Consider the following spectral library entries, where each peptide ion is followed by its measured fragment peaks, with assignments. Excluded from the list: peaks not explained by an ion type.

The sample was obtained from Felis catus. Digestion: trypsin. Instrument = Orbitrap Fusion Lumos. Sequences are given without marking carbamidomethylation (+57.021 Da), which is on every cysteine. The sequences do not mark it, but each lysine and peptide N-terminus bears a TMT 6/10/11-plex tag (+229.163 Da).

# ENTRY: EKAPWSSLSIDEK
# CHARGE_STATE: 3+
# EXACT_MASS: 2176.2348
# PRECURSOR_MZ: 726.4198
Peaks
159.0913 = 18 (imm W)
230.1696 = 94 (tag ion)
358.7368 = 10 (b(2)++)
376.2751 = 56 (y(1)+)
394.2566 = 42 (b(3)++)
442.7835 = 14 (b(4)++)
505.3177 = 87 (y(2)+)
535.8225 = 51 (b(5)++)
570.3332 = 20 (b(6)-H2O++)
579.3408 = 89 (b(6)++)
613.8493 = 47 (b(7)-H2O++)
620.3442 = 88 (y(3)+)
622.8546 = 100 (b(7)++)
670.3906 = 21 (b(8)-H2O++)
679.3956 = 41 (b(8)++)
713.9061 = 29 (b(9)-H2O++)
716.4711 = 16 (b(2)+)
720.4135 = 36 (p-H2O+++)
722.9118 = 80 (b(9)++)
733.4276 = 37 (y(4)+)
779.4501 = 10 (b(10)++)
787.5052 = 29 (b(3)+)
820.4594 = 94 (y(5)+)
836.9677 = 32 (b(11)++)
901.4912 = 11 (b(12)++)
933.5387 = 25 (y(6)+)
1020.5754 = 21 (y(7)+)
1107.6101 = 34 (y(8)+)
1390.7310 = 28 (y(10)+)
$$$$
Probability: 0.98

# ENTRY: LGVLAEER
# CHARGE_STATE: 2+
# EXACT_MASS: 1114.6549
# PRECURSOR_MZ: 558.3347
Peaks
102.0546 = 11 (imm E)
112.0866 = 7 (imm R-NH3)
158.0919 = 14 (y(1)-NH3+)
175.1184 = 73 (y(1)+)
201.0861 = 6 (internal-AE)
230.1696 = 95 (tag ion)
287.1339 = 13 (y(2)-NH3+)
304.1610 = 100 (y(2)+)
315.2587 = 25 (a(1)+)
343.2534 = 36 (b(1)+)
400.2754 = 17 (b(2)+)
471.3483 = 16 (a(3)+)
499.3427 = 45 (b(3)+)
612.4269 = 53 (b(4)+)
617.3220 = 12 (y(5)+)
655.4700 = 6 (a(5)+)
683.4636 = 67 (b(5)+)
716.3865 = 8 (y(6)+)
773.4116 = 53 (y(7)+)
784.5099 = 18 (a(6)+)
812.5057 = 93 (b(6)+)
941.5460 = 29 (b(7)+)
$$$$
Probability: 0.99

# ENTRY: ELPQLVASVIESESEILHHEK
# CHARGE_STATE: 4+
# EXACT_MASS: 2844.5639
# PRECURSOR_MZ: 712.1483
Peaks
110.0712 = 19 (imm H)
230.1702 = 27 (tag ion)
359.2147 = 11 (b(1)+)
376.2753 = 55 (y(1)+)
472.2965 = 33 (b(2)+)
505.3185 = 49 (y(2)+)
611.3406 = 20 (y(8)++)
642.3766 = 42 (y(3)+)
697.4086 = 100 (b(4)+)
719.3809 = 45 (y(10)++)
774.8989 = 15 (y(11)-H2O++)
779.4374 = 40 (y(4)+)
783.9019 = 41 (y(11)++)
810.4921 = 87 (b(5)+)
840.4434 = 72 (y(12)++)
892.5177 = 18 (y(5)+)
933.4877 = 16 (y(14)++)
969.0095 = 16 (y(15)++)
1005.6047 = 11 (y(6)+)
1049.6190 = 24 (b(8)-H2O+)
$$$$
Probability: 0.99

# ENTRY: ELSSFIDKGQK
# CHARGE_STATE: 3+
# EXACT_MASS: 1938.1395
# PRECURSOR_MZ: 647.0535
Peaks
102.0547 = 5 (imm E)
120.0805 = 15 (imm F)
230.1697 = 79 (tag ion)
359.2125 = 30 (b(1)+)
376.2758 = 30 (y(1)+)
459.8103 = 100 (y(4)++)
517.3224 = 13 (y(5)++)
559.3279 = 8 (b(3)+)
561.3562 = 19 (y(3)+)
641.0484 = 17 (p-H2O+++)
790.9691 = 21 (y(10)++)
793.4322 = 15 (b(5)+)
1021.5369 = 40 (b(7)+)
1033.6345 = 13 (y(5)+)
$$$$
Probability: 0.99

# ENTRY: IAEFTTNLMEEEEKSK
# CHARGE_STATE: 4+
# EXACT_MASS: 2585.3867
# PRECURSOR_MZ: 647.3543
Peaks
120.0806 = 24 (imm F)
216.0977 = 8 (internal-TN)
228.1339 = 5 (internal-NL)
230.1702 = 32 (tag ion)
343.2545 = 10 (b(1)+)
376.2758 = 46 (y(1)+)
410.7875 = 8 (y(3)++)
414.2918 = 12 (b(2)+)
463.3083 = 16 (y(2)+)
475.3081 = 12 (y(4)++)
539.8301 = 18 (y(5)++)
543.3347 = 41 (b(3)+)
595.3465 = 9 (y(6)-H2O++)
604.3518 = 44 (y(6)++)
659.8679 = 16 (y(7)-H2O++)
662.4050 = 7 (a(4)+)
668.8727 = 82 (y(7)++)
690.4022 = 44 (b(4)+)
734.3925 = 100 (y(8)++)
773.4399 = 17 (b(5)-H2O+)
790.9354 = 23 (y(9)++)
791.4466 = 28 (b(5)+)
847.9519 = 15 (y(10)++)
874.4856 = 12 (b(6)-H2O+)
892.4966 = 15 (b(6)+)
988.5307 = 6 (b(7)-H2O+)
1006.5406 = 24 (b(7)+)
1119.6194 = 9 (b(8)+)
$$$$
Probability: 0.99